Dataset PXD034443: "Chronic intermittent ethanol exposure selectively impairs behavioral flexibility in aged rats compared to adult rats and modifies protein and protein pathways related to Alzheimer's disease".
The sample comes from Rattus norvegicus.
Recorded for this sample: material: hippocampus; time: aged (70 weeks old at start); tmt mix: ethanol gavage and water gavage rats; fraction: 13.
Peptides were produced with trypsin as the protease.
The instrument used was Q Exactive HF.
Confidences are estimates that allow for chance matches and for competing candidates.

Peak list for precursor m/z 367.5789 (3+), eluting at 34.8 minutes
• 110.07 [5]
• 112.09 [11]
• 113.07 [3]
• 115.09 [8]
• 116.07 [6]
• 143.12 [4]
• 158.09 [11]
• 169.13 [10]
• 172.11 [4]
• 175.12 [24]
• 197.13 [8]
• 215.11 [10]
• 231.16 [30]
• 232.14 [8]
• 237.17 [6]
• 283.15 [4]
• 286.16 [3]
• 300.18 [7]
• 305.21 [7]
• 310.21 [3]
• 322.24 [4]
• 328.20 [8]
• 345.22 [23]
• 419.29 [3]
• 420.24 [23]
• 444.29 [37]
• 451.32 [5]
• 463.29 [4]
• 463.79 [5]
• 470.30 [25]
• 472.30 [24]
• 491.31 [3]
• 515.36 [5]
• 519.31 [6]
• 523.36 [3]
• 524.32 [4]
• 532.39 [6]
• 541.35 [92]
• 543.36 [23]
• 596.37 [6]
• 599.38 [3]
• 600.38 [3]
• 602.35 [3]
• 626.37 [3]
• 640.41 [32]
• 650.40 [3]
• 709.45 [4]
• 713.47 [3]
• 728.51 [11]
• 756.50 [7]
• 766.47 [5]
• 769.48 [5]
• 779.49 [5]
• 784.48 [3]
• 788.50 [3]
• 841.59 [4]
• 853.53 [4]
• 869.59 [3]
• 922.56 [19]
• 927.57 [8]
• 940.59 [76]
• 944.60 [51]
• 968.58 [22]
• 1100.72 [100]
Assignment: [+304.2071]-RVPVLGR
Est. probability: 99%
Modified residues: a TMTpro tag on the N-terminus; Share of listed intensity explained: 53%; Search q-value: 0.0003; Protein's organism: Rattus norvegicus; Precursor neutral mass: 1099.715 Da; Stretches of unproven order: none
Labelled peaks: prec+ 1100.72 | y5+ 541.35 | y4+ 444.29 | y6+ 640.41 | b1++ 231.16 | y1+ 175.12 | y3+ 345.22 | b2-NH3+ 543.36 | immonium R-NH3 112.09 | a4+ 728.51 | y1-NH3+ 158.09 | y2-NH3+ 215.11 | y2+ 232.14 | y3-NH3+ 328.20 | b4+ 756.50 | tag ion 305.21 | a2+ 532.39 | a5+ 841.59 | y5-NH3+ 524.32 | b5+ 869.59 | internal PVL 310.21